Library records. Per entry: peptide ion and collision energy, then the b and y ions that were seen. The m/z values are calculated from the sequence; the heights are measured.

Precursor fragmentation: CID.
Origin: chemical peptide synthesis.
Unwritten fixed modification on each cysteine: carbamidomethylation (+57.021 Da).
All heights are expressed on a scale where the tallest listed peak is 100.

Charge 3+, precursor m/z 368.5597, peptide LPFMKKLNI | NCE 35
429.767	1	b7 2+
447.267	5	y7 2+
486.789	1	b8 2+
487.324	4	y4
495.794	100	y8 2+

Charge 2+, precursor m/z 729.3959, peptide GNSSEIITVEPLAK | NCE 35
331.234	1	y3
428.287	54	y4
475.178	4	b5
557.329	100	y5
588.262	18	b6
643.864	2	y12 2+
656.398	42	y6
701.346	32	b7
757.445	100	y7
802.394	18	b8
870.529	77	y8
901.463	43	b9
983.614	30	y9
1030.505	32	b10
1112.656	9	y10
1199.688	5	y11
1240.642	4	b12
1286.720	2	y12
1311.679	9	b13

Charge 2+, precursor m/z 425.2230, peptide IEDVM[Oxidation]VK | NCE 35
243.134	37	b2
358.161	4	b3
393.217	11	y3
492.285	6	y4
607.312	100	y5
703.333	1	b6
736.355	22	y6

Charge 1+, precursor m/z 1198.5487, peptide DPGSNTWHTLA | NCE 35
441.246	1	y4
627.325	1	y5
758.310	4	b7
895.369	8	b8
929.448	2	y8
986.469	19	y9
996.417	12	b9
1083.522	100	y10
1109.501	26	b10